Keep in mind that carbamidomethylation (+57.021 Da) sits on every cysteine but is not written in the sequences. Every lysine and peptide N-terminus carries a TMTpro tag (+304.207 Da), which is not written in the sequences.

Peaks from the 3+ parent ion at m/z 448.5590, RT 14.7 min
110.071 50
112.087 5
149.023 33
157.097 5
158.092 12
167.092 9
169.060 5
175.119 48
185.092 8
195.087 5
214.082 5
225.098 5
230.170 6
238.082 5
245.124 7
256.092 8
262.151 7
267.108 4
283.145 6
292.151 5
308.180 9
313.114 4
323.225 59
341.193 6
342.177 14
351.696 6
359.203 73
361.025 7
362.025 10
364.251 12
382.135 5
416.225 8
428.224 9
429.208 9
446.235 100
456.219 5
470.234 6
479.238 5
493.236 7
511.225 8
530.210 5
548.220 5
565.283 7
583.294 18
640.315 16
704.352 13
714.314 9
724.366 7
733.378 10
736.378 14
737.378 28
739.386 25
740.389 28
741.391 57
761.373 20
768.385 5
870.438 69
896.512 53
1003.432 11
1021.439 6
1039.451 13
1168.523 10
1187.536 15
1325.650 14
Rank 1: Q[-17.0265]GSGSGHSPSR
Confidence: 0.70
Explained peaks:
- 175.119: y1
- 262.151: y2
- 359.203: y3
- 446.235: y4
- 583.294: y5
- 292.151: y5++
- 640.315: y6
- 704.352: b5
- 761.373: b6
- 493.236: b8++
- 158.092: y1-NH3
- 245.124: y2-NH3
- 341.193: y3-H2O
- 342.177: y3-NH3
- 428.224: y4-H2O
- 429.208: y4-NH3
- 565.283: y5-H2O
- 283.145: y5-H2O++
- 733.378: a6
- 157.097: internal SP-CO
- 167.092: internal GH-CO
- 185.092: internal SP
- 195.087: internal GH
- 225.098: internal HS
- 110.071: Imm-H
- 112.087: Imm-R-NH3

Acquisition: Species: Mus musculus. Recorded for this sample: material: chondrocytes; extract: total protein (unenriched); fraction: 05. The peptides come from proteins digested with trypsin. Instrument = Orbitrap Fusion Lumos.